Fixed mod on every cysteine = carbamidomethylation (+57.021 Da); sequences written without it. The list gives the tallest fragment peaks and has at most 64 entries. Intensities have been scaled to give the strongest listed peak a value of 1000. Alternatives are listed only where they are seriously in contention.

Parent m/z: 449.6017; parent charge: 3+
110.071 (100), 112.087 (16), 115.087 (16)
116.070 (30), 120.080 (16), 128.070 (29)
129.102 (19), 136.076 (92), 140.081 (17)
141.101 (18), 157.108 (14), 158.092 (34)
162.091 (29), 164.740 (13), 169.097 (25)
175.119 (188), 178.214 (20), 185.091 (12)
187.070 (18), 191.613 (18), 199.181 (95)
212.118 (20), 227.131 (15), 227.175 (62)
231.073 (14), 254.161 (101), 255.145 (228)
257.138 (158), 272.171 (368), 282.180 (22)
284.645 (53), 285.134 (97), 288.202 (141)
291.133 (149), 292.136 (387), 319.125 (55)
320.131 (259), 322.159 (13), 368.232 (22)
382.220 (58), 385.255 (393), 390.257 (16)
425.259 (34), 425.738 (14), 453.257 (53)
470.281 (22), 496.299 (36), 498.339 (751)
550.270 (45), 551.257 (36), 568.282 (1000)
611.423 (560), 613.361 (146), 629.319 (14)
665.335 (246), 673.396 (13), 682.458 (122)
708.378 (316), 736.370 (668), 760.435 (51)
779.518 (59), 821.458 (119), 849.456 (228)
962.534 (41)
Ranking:
- RPQADPALLIPR, very strong, 99%
PTMs: none | Intensity explained: 75% | Precursor neutral mass: 1345.783 Da | Residues the ladder does not order: R1-P2
Fragment annotation:
ion	m/z
y1	175.119
y2	272.171
y3	385.255
y4	498.339
y5	611.423
y6	682.458
y7	779.518
y7^2+	390.257
b2	254.161
b3	382.220
b3^2+	191.613
b4	453.257
b4^2+	227.131
b5	568.282
b5^2+	284.645
b6	665.335
b7	736.370
b8	849.456
b9	962.534
y1-H2O	157.108
y1-NH3	158.092
y2-NH3	255.145
y3-NH3	368.232
b5-H2O	550.270
b5-NH3	551.257
a4	425.259
a7	708.378
a8	821.458
int. PA-CO	141.101
int. PA	169.097
int. AD	187.070
int. LL-CO	199.181
int. LL	227.175
int. PAL	282.180
immonium R-NH3	112.087

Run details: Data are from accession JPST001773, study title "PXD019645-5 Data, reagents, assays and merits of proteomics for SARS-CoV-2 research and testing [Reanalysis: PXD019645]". Digestion of the proteins employed trypsin. What were the spectra measured on? Orbitrap Fusion Lumos.